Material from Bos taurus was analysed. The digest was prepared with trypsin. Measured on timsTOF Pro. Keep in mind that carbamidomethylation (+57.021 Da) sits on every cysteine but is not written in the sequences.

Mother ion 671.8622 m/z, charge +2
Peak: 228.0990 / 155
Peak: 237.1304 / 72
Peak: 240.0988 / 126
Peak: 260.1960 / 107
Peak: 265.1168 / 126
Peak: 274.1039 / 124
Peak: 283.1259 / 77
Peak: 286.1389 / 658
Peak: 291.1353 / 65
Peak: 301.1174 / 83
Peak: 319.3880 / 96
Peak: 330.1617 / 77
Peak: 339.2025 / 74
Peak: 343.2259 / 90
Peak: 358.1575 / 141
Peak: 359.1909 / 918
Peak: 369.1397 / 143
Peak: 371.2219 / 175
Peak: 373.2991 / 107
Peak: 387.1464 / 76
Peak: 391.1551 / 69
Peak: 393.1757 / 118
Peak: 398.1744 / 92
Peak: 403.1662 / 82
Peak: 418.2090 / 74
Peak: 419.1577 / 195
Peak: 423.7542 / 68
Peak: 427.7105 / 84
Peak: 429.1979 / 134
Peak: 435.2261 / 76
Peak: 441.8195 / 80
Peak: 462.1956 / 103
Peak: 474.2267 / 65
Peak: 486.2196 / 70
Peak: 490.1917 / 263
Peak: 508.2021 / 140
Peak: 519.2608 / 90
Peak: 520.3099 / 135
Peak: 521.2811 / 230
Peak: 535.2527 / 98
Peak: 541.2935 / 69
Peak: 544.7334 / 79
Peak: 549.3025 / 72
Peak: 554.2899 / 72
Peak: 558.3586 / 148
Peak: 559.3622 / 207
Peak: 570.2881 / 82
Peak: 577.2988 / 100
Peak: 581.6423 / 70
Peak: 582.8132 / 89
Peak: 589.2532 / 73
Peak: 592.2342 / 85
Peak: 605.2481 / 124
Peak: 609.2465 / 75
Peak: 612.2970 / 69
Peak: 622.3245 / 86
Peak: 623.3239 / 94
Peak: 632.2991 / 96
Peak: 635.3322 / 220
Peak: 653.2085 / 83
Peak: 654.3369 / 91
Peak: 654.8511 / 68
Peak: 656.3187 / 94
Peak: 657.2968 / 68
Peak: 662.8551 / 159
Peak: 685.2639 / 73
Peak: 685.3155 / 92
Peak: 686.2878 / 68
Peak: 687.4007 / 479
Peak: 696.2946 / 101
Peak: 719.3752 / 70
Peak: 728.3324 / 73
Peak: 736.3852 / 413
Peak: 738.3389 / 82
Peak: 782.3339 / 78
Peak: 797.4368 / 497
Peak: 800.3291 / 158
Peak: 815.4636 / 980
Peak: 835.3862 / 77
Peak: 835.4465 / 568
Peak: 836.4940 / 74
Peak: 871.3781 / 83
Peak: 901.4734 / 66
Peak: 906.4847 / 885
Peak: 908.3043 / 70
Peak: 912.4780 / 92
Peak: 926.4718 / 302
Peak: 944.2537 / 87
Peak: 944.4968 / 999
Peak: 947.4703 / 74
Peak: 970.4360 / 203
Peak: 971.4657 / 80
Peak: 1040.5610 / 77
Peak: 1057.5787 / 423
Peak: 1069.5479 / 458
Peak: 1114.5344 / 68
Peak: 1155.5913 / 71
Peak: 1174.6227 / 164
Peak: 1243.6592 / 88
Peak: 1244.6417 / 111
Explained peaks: 260.1960: y2 +LK, 558.3586: y5 +NAL, 687.4007: y6 +E, 815.4636: y7 +Q, 944.4968: y8 +E, 1057.5787: y9 +L, 1243.6592: y11 +AD, 622.3245: y11^2, 286.1389: b3 +VAD, 656.3187: b6 +LEQ, 970.4360: b9 +ENA, 797.4368: y7-18, 1040.5610: y9-17, 1155.5913: y10-17, 662.8551: precursor-18^2, 358.1575: internal DLE, 369.1397: internal EQE-18, 387.1464: internal EQE, 429.1979: internal ADLE, 486.2196: internal DLEQ
Sequence: VADLEQENALLK
Conf.: secure
Molecular formula: C58H99N15O21 | Calculated monoisotopic mass: 1341.7140 Da | Cleavages seen: 8 of 11 | Species: Bos taurus